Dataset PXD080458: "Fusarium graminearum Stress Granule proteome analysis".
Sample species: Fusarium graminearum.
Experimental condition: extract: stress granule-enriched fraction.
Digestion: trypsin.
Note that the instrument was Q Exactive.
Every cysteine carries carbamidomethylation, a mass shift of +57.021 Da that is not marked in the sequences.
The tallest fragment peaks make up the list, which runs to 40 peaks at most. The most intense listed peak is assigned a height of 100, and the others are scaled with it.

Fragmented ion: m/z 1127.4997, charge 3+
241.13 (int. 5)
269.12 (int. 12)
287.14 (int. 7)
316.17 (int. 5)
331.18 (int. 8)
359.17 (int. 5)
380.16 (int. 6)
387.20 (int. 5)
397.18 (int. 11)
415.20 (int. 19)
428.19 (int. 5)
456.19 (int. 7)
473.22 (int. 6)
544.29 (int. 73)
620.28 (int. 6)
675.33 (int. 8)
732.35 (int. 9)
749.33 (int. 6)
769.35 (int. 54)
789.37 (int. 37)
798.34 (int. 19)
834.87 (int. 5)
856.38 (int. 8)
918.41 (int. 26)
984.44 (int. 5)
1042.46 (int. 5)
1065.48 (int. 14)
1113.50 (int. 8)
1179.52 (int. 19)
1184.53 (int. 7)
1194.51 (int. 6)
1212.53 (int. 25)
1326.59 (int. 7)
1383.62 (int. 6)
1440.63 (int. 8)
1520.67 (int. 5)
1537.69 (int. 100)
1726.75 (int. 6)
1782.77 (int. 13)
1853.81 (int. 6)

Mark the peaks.
mz,ion
269.12,b4-H2O
287.14,b4
316.17,y3-NH3
359.17,int NPF
387.20,a5
397.18,b5-H2O
415.20,b5
473.22,int PGGFN
544.29,y6
620.28,int PGGFNF
675.33,y7
732.35,y8
769.35,y16++
789.37,y9
834.87,y17++
856.38,b10
918.41,y10
984.44,b12
1065.48,y11
1179.52,y12
1184.53,a15
1194.51,b15-H2O
1212.53,b15
1326.59,y13
1383.62,y14
1440.63,y15
1520.67,y16-NH3
1537.69,y16
1782.77,y19
1853.81,y20

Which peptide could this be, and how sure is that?
* GGTAQPESGAGAGGNPFAAGGMPGGFNFEGGMPGGGTR: 0.99

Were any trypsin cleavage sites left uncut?
Zero missed sites.

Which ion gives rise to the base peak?
The ion y16 gives the peak at m/z 1537.69; it corresponds to the last 16 residues (PGGFNFEGGMPGGGTR), charge 1+.

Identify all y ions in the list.
y6, y7, y8, y9, y10, y11, y12, y13, y14, y15, y16, y17, y19 and y20.